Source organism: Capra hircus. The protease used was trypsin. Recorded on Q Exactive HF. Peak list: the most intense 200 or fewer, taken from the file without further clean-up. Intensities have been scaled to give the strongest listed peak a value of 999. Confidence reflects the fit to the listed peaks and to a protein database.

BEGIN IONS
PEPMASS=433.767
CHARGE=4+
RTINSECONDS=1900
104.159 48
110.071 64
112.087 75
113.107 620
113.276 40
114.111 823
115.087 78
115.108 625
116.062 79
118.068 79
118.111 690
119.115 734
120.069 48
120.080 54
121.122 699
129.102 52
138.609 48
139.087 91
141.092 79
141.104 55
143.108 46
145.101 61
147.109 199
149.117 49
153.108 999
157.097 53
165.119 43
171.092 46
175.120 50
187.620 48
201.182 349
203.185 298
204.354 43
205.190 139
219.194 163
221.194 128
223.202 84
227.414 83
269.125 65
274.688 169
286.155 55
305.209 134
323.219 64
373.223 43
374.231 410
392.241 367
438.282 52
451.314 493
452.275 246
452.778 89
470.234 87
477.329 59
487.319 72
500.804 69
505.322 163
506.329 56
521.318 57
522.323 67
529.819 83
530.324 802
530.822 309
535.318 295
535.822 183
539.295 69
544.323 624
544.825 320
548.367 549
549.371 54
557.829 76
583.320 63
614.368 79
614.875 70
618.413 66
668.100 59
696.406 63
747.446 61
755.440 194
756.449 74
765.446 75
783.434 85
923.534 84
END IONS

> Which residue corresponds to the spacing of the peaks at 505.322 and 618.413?
That is a gap of 113.091, so it matches leucine or isoleucine (L/I) (residue mass 113.084).

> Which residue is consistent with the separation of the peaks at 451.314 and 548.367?
Observed difference: 97.053. Matching residue: proline (P). Residue mass: 97.053.

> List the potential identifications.
(itraq8)-SLLERPSPPK(itraq8) (99%)

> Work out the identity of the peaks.
y1 (451.314), y2 (548.367), y2^2 (274.688), y3^2 (323.219), y7^2 (557.829), y8^2 (614.368), b1 (392.241), b2 (505.322), b3 (618.413), b4 (747.446), b5^2 (452.275), b6^2 (500.804), b7^2 (544.323), b2-H2O (487.319), b7-H2O^2 (535.318), a2 (477.329), internal ERPS (470.234), immonium R-NH3 (112.087), cleaved tag (305.209), reporter ion (113.107), reporter ion (114.111), reporter ion (115.108), reporter ion (118.111), reporter ion (119.115), reporter ion (121.122), b5^2+i (452.778), b2+i (506.329), b7-H2O^2+i (535.822), b7^2+i (544.825), y2+i (549.371), y8^2+i (614.875)

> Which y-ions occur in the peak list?
y1, y2, y3, y7 and y8.

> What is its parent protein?
Glutaminyl-peptide cyclotransferase-like protein (QPCTL, A0A452GBI6), residues 17 to 26; number of other genes with the same peptide: 2.

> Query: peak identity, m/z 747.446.
m/z 747.446 is assigned as b4, that is, the first 4 residues (SLLE), charge 1+.